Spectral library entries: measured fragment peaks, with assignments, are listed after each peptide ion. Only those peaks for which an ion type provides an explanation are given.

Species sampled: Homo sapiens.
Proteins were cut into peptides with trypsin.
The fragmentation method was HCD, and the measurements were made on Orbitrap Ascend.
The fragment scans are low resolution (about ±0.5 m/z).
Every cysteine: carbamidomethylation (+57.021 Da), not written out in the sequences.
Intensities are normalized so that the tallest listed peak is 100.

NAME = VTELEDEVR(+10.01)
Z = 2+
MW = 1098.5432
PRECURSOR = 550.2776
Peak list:
(173.1,31.31)(a2) (183.1,18.74)(b2-H2O)
(185.1,19.01)(y1) (201.1,21.04)(b2)
(284.2,31.42)(y2) (330.2,6.79)(b3)
(385.8,6.43)(y6++) (413.2,13.06)(y3)
(528.3,36.00)(y4) (541.5,14.16)(parent-H2O++)
(639.3,6.47)(y5-H2O) (657.3,57.43)(y5)
(658.4,6.23)(y5 isotope) (770.4,84.30)(y6)
(881.4,19.31)(y7-H2O) (899.4,100.00)(y7)
(1000.5,49.68)(y8) (1001.6,6.67)(y8 isotope)
$$$$
Chance of being right: 99%

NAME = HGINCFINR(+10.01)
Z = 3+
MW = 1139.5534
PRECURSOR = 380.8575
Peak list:
(120.0,96.53)(imm(F)) (167.1,15.36)(a2 or y1-H2O)
(185.1,57.86)(y1) (195.0,40.09)(b2)
(280.1,9.05)(a3 or y4++) (281.1,22.66)(y2-H2O)
(290.1,29.35)(b3-H2O) (299.1,41.26)(y2)
(308.1,36.16)(b3) (412.2,100.00)(y3)
(413.3,10.27)(y3 isotope) (422.2,54.59)(b4)
(559.4,32.64)(y4) (582.3,29.83)(b5)
$$$$
Chance of being right: 99%

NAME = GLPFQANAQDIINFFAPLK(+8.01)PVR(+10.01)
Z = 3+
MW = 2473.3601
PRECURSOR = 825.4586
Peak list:
(364.2,18.84)(y3-NH3 or y6++) (381.2,33.45)(y3)
(399.9,11.93)(y7++) (473.4,8.51)(y8++)
(517.4,11.46)(y4) (543.2,7.84)(b5)
(546.8,11.61)(y9++) (630.4,9.43)(y5)
(660.4,11.70)(y11++) (709.5,7.49)(y6-H2O)
(716.9,9.84)(y12++) (727.6,100.00)(y6)
(728.6,9.93)(y6 isotope) (768.8,50.59)(y20+++)
(774.4,11.74)(y13++) (798.6,57.81)(y7)
(799.6,9.11)(y7 isotope) (838.4,18.44)(y14++)
(874.2,17.36)(y15++) (931.1,29.42)(y16++)
(945.6,48.85)(y8) (957.8,8.52)(y17-H2O++)
(966.5,42.02)(y17++) (1030.7,35.47)(y18++)
(1092.7,35.18)(y9) (1104.2,19.17)(y19++)
(1152.7,18.54)(y20++) (1189.8,8.94)(y10-NH3)
(1206.7,57.81)(y10) (1319.8,29.15)(y11)
(1547.9,10.96)(y13)
$$$$
Chance of being right: 99%

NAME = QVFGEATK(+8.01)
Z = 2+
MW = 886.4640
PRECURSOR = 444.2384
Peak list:
(120.1,100.00)(imm(F)) (137.1,42.02)(y1-H2O)
(155.1,38.99)(y1) (200.1,40.79)(a2)
(210.1,18.94)(b2-H2O) (256.2,30.96)(y2)
(327.2,29.30)(y3) (330.8,16.40)(y6++)
(357.2,9.06)(b3-H2O) (414.3,6.51)(b4-H2O)
(435.3,60.13)(parent-H2O++) (438.2,9.49)(y4-H2O)
(456.3,10.43)(y4) (495.3,9.70)(y5-H2O)
(513.3,98.16)(y5) (514.2,12.39)(y5 isotope)
(543.3,29.80)(b5-H2O) (660.4,99.56)(y6)
(759.5,11.48)(y7)
$$$$
Chance of being right: 99%